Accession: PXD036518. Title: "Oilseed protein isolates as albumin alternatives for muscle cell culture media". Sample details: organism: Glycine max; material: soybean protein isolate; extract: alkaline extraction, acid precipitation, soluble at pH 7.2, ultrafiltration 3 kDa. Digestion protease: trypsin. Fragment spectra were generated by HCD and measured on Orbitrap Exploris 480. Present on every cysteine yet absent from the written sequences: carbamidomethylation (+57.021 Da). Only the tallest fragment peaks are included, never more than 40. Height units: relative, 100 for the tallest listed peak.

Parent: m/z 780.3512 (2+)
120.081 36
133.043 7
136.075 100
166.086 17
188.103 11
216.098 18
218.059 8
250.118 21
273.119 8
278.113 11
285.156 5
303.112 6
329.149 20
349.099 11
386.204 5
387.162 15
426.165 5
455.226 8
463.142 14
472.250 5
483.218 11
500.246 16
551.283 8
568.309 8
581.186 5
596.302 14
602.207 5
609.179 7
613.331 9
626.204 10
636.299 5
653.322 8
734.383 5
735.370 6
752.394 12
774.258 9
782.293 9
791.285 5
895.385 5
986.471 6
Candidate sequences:
* NTGNLLGVCGMNYF, probability 0.99
Mods: only the fixed ones; Formula: C67H102N18O21S2; Calculated monoisotopic mass: 1558.6908 Da; Mass error: -1.9 ppm; Share of listed intensity explained: 84%; Cleavages seen: 9 of 13; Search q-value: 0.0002; Measured neutral mass: 1558.688 Da; Termini: one end was not made by the enzyme; Residues the ladder does not order: N1-T2, G7-V8, C9-G10, M11-N12
Identified fragments:
* 120.081 = F immonium
* 133.043 = C(cam) immonium
* 136.075 = Y immonium
* 166.086 = y1+
* 188.103 = a2+
* 216.098 = b2+
* 218.059 = internal-CG
* 250.118 = internal-NY-CO
* 273.119 = b3+
* 278.113 = internal-NY
* 285.156 = internal-GNL
* 303.112 = internal-GMN
* 329.149 = y2+
* 349.099 = internal-CGM
* 386.204 = internal-TGNL
* 387.162 = b4+
* 426.165 = y3-NH3+
* 463.142 = internal-CGMN
* 472.250 = a5+
* 483.218 = b5-NH3+
* 500.246 = b5+
* 596.302 = b6-NH3+
* 613.331 = b6+
* 653.322 = b7-NH3+
* 752.394 = b8-NH3+
* 774.258 = y6-NH3+
* 791.285 = y6+
* 986.471 = b10+